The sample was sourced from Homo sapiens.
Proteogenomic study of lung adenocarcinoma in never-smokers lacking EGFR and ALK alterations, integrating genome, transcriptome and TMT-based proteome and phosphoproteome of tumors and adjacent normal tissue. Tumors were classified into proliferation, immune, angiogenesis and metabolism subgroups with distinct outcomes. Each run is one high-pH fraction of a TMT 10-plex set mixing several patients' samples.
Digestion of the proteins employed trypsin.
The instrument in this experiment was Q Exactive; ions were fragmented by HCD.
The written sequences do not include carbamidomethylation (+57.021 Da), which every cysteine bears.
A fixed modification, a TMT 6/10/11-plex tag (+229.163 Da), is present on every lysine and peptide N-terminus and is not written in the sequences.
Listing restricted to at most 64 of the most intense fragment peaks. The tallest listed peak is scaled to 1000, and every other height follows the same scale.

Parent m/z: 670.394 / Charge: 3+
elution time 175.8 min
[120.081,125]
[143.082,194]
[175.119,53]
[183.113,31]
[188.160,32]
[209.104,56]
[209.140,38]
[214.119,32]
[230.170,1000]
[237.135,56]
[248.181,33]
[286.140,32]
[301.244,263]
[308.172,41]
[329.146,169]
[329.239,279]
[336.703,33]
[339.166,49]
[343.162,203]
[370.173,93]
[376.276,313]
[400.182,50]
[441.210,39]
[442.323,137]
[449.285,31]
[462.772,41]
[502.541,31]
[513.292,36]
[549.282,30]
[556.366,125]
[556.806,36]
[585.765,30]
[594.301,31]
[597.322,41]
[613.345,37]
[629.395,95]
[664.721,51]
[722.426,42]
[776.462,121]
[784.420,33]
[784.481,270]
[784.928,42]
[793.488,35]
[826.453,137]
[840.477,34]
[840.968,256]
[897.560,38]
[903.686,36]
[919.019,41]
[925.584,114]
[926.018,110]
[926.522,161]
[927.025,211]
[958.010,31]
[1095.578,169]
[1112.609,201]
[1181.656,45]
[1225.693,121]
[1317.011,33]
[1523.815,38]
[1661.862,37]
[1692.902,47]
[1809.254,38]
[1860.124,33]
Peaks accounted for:
230.170: cleaved tag
376.276: y1
329.239: b1
784.481: b5
301.244: a1
840.968: y12^2+
343.162: internal-LND
1112.609: y7
1095.578: y7-17
442.323: b2
556.366: b3
120.081: F immonium
1225.693: y8
776.462: y4-17
629.395: y3-17
664.721: parent-17^3+
784.928: y11^2+ 13C
462.772: y5^2+
897.560: b6
613.345: y8^2+
513.292: y6^2+
556.806: y7^2+
793.488: y4
784.420: y11^2+
Call: VLNDIISTMFNRK
Certainty: very strong
Chemical formula: C84[13C]8H155N21[15N]2O24S | Bond coverage: 9 of 12 | Measured neutral mass: 2008.160 Da